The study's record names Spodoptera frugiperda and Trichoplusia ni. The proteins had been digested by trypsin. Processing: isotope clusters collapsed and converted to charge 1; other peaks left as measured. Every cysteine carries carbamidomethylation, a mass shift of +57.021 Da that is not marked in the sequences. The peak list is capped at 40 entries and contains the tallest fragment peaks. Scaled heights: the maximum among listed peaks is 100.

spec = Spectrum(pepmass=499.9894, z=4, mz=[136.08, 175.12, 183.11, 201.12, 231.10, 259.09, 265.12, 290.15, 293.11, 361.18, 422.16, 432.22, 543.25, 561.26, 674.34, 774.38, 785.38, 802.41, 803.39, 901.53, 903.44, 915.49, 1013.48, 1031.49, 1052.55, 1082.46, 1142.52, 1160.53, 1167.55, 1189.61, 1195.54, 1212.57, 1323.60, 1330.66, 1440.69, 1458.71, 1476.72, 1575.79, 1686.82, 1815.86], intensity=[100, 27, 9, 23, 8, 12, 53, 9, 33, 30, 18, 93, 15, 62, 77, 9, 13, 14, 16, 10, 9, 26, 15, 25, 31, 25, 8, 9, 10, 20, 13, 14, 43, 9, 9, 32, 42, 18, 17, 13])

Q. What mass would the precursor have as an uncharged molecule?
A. Computed: 1995.928 Da. Method: (m/z − 1.00728) × 4.

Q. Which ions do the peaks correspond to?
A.
175.12,y1
290.15,y2
361.18,y3
432.22,y4
561.26,y5
674.34,y6
802.41,y7
915.49,y8
1052.55,y9
1189.61,y10
1476.72,y13
1575.79,y14
293.11,b2
422.16,b3
1082.46,b9
1195.54,b10
1323.60,b11
543.25,y5-H2O
785.38,y7-NH3
1330.66,y12-NH3
1458.71,y13-H2O
1686.82,y15-H2O
1815.86,y16-H2O
265.12,a2
1167.55,a10
231.10,internal-EE-CO
259.09,internal-EE
136.08,Y immonium

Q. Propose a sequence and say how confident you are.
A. YEEVEGTHHIQLEAADR (prob. 0.99)